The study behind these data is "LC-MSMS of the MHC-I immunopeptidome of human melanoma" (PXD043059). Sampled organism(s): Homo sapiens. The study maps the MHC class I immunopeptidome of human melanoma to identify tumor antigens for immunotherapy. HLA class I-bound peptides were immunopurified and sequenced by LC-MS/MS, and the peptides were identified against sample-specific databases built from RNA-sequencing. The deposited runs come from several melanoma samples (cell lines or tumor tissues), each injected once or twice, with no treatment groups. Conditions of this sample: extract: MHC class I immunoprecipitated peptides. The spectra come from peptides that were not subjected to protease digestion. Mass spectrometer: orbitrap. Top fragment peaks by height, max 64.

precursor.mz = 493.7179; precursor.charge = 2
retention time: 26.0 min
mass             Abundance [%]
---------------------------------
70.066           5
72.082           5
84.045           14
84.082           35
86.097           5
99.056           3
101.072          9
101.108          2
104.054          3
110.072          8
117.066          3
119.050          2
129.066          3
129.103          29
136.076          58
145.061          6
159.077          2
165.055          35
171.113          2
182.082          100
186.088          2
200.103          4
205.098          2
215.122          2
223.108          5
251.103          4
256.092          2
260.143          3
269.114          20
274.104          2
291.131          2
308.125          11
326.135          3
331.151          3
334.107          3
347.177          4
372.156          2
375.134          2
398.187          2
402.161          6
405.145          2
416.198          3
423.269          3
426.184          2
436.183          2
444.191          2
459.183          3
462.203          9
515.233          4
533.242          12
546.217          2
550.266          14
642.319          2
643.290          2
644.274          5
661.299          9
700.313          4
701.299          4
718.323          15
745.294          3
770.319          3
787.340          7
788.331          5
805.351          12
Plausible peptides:
1. KMSDAQGSY, secure, 99%
Elemental formula: C40H63N11O16S | Mass error: +3.8 ppm | Matched intensity: 72% | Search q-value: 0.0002 | From protein: Protein KIBRA (WWC1, Q8IX03) | Species: Homo sapiens
Assignments: 182.082: y1, 269.114: y2, 326.135: y3, 260.143: b2, 347.177: b3, 462.203: b4, 533.242: b5, 661.299: b6, 331.151: b6 2+, 718.323: b7, 805.351: b8, 251.103: y2-H2O, 308.125: y3-H2O, 436.183: y4-H2O, 444.191: b4-H2O, 515.233: b5-H2O, 643.290: b6-H2O, 644.274: b6-NH3, 700.313: b7-H2O, 701.299: b7-NH3, 787.340: b8-H2O, 788.331: b8-NH3, 101.108: a1, 117.066: internal GS-CO, 145.061: internal GS, 186.088: internal QG, 200.103: internal AQ, 256.092: internal SDA-H2O, 274.104: internal SDA, 334.107: internal MSD, 402.161: internal SDAQ, 405.145: internal MSDA, 84.045: imm(Q-NH3), 84.082: imm(K-NH3), 101.072: imm(Q), 104.054: imm(M), 136.076: imm(Y)